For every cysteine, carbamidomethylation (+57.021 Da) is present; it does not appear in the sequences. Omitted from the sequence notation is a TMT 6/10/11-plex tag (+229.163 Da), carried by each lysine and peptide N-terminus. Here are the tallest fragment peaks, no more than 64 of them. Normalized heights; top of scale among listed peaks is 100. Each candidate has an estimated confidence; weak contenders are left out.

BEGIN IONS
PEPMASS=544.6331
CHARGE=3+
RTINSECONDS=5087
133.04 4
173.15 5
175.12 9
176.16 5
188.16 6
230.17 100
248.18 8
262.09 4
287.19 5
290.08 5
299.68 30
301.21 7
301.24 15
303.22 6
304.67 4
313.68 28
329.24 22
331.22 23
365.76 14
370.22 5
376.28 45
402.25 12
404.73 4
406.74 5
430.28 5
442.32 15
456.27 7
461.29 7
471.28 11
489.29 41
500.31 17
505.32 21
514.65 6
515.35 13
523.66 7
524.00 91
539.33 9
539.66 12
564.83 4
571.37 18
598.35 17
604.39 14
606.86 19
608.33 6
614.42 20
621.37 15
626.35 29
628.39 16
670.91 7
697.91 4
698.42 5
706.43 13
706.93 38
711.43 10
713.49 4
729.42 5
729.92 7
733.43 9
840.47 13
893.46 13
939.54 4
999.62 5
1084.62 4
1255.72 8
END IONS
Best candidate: ATSHICEVEK
Certainty: 99%
Molecular formula: C64[13C]8H120N16[15N]2O22S
Precursor error: +1.2 ppm
Intensity explained: 40%
Bond coverage: 9 of 9
Neutral mass: 1630.877 Da
Residues whose order the peaks leave open: none
Fragment annotation:
230.17: intact tag
376.28: y1
489.29: b3
626.35: b4
313.68: b4 2+
505.32: y2
598.35: a4
604.39: y3
893.46: y5
402.25: b2
471.28: b3-H2O
733.43: y4
461.29: a3
301.21: b1
608.33: b4-H2O
370.22: b5 2+
304.67: b4-H2O 2+
133.04: imm C(cam)

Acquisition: Sampled organism(s): Homo sapiens. Sample details: material: lung tissue; clinical group: never-smoker lung adenocarcinoma without EGFR or ALK alteration; extract: tryptic peptides, high-pH reversed-phase fraction, global proteome; fraction: 6. The proteins had been digested by trypsin. Instrument = Q Exactive; fragmentation = HCD.